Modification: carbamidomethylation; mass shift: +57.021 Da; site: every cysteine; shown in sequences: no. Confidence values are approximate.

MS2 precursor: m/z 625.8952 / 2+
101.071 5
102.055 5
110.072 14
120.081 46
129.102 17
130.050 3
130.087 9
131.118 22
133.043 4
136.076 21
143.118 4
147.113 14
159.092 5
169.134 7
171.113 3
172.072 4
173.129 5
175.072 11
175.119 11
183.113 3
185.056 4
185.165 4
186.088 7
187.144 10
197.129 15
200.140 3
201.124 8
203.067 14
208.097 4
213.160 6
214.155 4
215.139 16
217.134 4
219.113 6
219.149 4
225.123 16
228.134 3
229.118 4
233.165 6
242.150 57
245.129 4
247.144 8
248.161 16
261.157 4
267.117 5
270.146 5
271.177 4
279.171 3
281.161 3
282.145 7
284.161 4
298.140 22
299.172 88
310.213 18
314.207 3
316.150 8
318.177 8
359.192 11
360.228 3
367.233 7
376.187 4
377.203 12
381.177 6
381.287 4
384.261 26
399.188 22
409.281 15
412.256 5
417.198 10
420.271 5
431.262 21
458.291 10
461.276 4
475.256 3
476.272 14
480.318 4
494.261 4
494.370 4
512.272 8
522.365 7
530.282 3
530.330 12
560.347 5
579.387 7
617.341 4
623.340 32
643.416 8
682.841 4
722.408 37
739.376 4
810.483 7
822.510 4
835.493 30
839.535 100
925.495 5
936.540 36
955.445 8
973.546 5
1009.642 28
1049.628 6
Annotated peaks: y1 +K (147.113); y2 +N (261.157); y3 +G (318.177); y4 +L (431.262); y5 +V (530.330); y6 +L (643.416); y8 +PV (839.535); y8^2 (420.271); y10 +GI (1009.642); b2 +LQ (242.150); b3 +G (299.172); b4 +I (412.256); y1-18 (129.102); y1-17 (130.087); y8-17 (822.510); b2-17 (225.123); b3-18 (281.161); b3-17 (282.145); a2 (214.155); a3 (271.177); a4 (384.261); internal IPV (310.213); internal GIPV (367.233); internal PVLV (409.281); internal PVLVL (522.365); internal PVLVLG (579.387); imm Q (101.071)
Proposed peptide: LQGIPVLVLGNK (confidence 0.99)
Modified residues: none
Chemical formula: C58H103N15O15
Monoisotopic mass: 1249.7758 Da
Error: +0.0 ppm
Bonds covered: 9 of 11
Observed mass: 1249.776 Da
Order not fixed by the main ion series: L1-Q2, P5-V6

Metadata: Sample source (organism): Homo sapiens. Experimental condition: material: kidney tissue; method: LC-MS/MS, Q Exactive HF. Fragmentation: HCD.